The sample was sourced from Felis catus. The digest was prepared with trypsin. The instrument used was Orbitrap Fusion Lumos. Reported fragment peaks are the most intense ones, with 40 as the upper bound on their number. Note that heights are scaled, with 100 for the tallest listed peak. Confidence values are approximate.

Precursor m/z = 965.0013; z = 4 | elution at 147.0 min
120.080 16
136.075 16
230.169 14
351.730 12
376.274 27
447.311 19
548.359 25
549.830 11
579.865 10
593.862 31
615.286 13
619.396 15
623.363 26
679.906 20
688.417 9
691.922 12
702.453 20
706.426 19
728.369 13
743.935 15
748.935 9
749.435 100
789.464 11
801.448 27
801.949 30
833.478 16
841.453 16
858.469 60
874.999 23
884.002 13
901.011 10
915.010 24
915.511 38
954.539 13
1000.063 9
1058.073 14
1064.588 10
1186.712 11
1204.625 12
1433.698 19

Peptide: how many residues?
It contains 29 residues.

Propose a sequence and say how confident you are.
{"[TMT6plex]-K[TMT6plex]DPEGLFLQDNIVAEFSVDENGQM[Oxidation]SATAK[TMT6plex]": 0.99}

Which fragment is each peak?
120.080: imm F; 230.169: tag ion; 351.730: b2(2+); 376.274: y1; 447.311: y2; 548.359: y3; 549.830: b6(2+); 619.396: y4; 623.363: b7(2+); 679.906: b8(2+); 688.417: y5-H2O; 702.453: b2; 706.426: y5; 743.935: b9(2+); 789.464: y6-CH4SO; 801.448: b10(2+); 801.949: b10(2+) 13C; 858.469: b11(2+); 915.010: b12(2+); 915.511: b12(2+) 13C; 1000.063: b14(2+); 1064.588: b15(2+)